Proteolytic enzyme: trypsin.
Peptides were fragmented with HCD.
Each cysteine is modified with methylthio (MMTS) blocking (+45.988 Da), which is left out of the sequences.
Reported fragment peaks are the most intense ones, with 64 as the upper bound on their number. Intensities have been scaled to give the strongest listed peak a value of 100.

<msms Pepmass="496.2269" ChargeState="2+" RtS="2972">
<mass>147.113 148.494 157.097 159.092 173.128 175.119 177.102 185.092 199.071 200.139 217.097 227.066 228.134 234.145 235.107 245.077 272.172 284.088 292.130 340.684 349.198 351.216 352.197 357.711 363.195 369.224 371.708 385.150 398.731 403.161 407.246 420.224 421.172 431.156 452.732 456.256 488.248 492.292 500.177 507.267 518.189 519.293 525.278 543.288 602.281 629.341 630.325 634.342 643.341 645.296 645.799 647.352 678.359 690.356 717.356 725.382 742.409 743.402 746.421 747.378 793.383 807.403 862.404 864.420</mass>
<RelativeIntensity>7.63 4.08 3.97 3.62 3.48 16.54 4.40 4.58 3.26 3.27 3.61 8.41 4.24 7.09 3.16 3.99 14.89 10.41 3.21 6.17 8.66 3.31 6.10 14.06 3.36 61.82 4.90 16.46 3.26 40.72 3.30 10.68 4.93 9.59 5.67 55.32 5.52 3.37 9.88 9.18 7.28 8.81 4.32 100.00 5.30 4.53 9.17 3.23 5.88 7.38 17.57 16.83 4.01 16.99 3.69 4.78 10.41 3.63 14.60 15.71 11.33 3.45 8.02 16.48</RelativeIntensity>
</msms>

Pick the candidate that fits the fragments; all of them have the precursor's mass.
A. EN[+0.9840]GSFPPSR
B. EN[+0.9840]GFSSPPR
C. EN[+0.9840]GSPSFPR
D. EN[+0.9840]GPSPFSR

B, peptide EN[+0.9840]GFSSPPR. How many b and y ions match? 6 for A, 9 for B, 6 for C and 5 for D.

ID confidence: 99%
Matched peaks: y(1) 175.119, y(2) 272.172, y(3) 369.224, y(4) 456.256, y(5) 543.288, y(6) 690.356, y(7) 747.378, y(8) 862.404, b(2) 245.077, y(3)-18 351.216, y(3)-17 352.197, y(5)-18 525.278, b(2)-18 227.066, b(3)-18 284.088, b(4)-18 431.156, b(5)-18 518.189, int(SP-28) 157.097, int(SP) 185.092, int(FS-18) 217.097, int(FS) 235.107, int(GFS) 292.130